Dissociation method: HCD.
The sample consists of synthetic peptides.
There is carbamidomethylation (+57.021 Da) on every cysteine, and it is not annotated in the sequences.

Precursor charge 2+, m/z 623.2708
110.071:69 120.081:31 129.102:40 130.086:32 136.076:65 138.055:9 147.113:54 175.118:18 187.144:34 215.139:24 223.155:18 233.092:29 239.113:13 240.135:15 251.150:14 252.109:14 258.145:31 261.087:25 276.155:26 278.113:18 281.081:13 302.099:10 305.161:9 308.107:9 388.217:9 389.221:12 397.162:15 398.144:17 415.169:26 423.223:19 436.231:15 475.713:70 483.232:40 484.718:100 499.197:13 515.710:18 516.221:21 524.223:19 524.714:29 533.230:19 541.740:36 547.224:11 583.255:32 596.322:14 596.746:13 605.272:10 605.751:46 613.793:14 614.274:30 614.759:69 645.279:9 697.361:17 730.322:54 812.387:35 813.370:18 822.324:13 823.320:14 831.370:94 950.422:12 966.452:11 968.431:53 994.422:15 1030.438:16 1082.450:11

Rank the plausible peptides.
- YNHTFCFEK: 99%

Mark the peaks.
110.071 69 immonium H
120.081 31 immonium F
129.102 40 y1-18
130.086 32 y1-17
136.076 65 immonium Y
138.055 9 ?
147.113 54 y1
175.118 18 ?
187.144 34 ?
215.139 24 ?
223.155 18 ?
233.092 29 ?
239.113 13 internal-HT
240.135 15 ?
251.150 14 ?
252.109 14 internal-NH
258.145 31 y2-18
261.087 25 b2-17
276.155 26 y2
278.113 18 b2
281.081 13 ?
302.099 10 ?
305.161 9 ?
308.107 9 internal-FC
388.217 9 ?
389.221 12 ?
397.162 15 b3-18
398.144 17 b3-17
415.169 26 b3
423.223 19 y3
436.231 15 ?
475.713 70 y7-18^2
483.232 40 ?
484.718 100 y7^2
499.197 13 b4-17
515.710 18 ?
516.221 21 b4
524.223 19 ?
524.714 29 ?
533.230 19 y8-17^2
541.740 36 y8^2
547.224 11 ?
583.255 32 y4
596.322 14 ?
596.746 13 ?
605.272 10 ?
605.751 46 ?
613.793 14 ?
614.274 30 ?
614.759 69 p-17^2
645.279 9 b5-18
697.361 17 ?
730.322 54 y5
812.387 35 ?
813.370 18 ?
822.324 13 ?
823.320 14 b6
831.370 94 y6
950.422 12 y7-18
966.452 11 ?
968.431 53 y7
994.422 15 ?
1030.438 16 ?
1082.450 11 ?

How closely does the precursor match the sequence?
We calculate m/z 623.2715, so the error is -1.1 ppm.